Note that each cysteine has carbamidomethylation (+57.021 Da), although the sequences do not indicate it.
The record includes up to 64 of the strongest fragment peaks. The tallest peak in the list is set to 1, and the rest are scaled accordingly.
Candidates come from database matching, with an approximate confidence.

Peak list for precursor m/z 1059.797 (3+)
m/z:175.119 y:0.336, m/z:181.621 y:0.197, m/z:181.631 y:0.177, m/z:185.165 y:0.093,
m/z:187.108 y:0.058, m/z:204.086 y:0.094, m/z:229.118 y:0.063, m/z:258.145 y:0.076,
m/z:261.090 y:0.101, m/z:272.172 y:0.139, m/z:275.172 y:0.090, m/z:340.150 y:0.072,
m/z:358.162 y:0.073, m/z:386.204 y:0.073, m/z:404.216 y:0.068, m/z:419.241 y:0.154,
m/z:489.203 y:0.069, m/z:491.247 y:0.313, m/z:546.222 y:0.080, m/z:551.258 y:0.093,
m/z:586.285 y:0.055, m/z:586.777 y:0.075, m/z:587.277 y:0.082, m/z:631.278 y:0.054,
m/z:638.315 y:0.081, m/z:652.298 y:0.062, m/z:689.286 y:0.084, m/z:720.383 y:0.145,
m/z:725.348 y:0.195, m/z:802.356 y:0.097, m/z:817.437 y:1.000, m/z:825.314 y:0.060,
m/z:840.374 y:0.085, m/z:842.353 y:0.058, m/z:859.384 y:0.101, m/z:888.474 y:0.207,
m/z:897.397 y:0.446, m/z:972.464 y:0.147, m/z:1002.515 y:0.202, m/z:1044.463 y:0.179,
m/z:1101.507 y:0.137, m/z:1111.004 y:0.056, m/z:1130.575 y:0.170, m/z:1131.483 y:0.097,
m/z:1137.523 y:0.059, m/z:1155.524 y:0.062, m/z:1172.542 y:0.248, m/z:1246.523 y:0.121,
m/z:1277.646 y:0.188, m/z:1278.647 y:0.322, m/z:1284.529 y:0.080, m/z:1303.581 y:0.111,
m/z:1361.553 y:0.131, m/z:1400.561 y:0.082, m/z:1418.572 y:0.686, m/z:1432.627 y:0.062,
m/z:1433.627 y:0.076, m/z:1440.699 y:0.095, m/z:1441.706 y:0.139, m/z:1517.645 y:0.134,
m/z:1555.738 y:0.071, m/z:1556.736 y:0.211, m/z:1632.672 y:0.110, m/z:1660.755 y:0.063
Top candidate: VIDGSNSEGIEAMELDVGDDSFGDSFSEQK (prob. 99%)
PTMs: none
Calculated monoisotopic mass: 3176.3616 Da
Observed mass: 3176.369 Da
Interpreted peaks: {"a2": 185.17, "internal-ID": 229.12, "y2-17": 258.15, "internal-ME": 261.09, "y2": 275.17, "internal-ELD-18": 340.15, "internal-ELD": 358.16, "y3-18": 386.20, "y3": 404.22, "internal-MELD": 489.20, "y4": 491.25, "b6": 586.29, "y5": 638.32, "y6": 725.35, "b8": 802.36, "y7": 840.37, "b9-17": 842.35, "b9": 859.38, "y8": 897.40, "b10": 972.46, "y9": 1044.46, "b11": 1101.51, "b12-17": 1155.52, "b12": 1172.54, "y11": 1246.52, "b13": 1303.58, "y12": 1361.55, "y13-18": 1400.56, "y13": 1418.57, "b14": 1432.63, "b14 isotope": 1433.63, "y14": 1517.65, "y15": 1632.67}

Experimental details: Organism of origin: Cricetulus griseus. The sample: strain: CHO-K1GS (non-antibody producing); material: cell pellet; medium: CD FortiCHO with 4 mM L-glutamine; treatment: cycloheximide before harvest; dose: 100 µg/ml for 5 min; time: 96 h (exponential phase). Cleaved with trypsin. The spectra come from Orbitrap Eclipse, and fragmentation was by HCD.